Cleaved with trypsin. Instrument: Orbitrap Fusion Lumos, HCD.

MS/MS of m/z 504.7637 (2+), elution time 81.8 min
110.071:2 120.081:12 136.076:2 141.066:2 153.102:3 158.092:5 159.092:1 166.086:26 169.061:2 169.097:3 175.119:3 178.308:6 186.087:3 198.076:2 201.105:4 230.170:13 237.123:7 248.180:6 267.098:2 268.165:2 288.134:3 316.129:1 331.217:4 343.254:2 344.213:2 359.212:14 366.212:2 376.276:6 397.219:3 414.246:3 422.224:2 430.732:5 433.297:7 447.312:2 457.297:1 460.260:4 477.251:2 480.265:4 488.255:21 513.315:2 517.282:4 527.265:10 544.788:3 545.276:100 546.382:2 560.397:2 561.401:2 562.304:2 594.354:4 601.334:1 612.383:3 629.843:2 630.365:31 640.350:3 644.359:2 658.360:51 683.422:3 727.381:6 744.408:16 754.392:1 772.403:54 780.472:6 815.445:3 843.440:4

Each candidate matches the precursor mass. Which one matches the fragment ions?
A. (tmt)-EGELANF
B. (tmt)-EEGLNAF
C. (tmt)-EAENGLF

Option: B; peptide: (tmt)-EEGLNAF. Totals of matched b and y ions: 5 for A, 8 for B and 3 for C.

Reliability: confident, 99%
Identified fragments:
- 120.081: imm. F
- 158.092: int NA-CO
- 166.086: y1
- 186.087: int NA
- 230.170: intact tag
- 237.123: y2
- 331.217: a1
- 359.212: b1
- 460.260: a2
- 488.255: b2
- 517.282: a3
- 527.265: b3-H2O
- 545.276: b3
- 630.365: a4
- 640.350: b4-H2O
- 658.360: b4
- 744.408: a5
- 754.392: b5-H2O
- 772.403: b5
- 815.445: a6
- 843.440: b6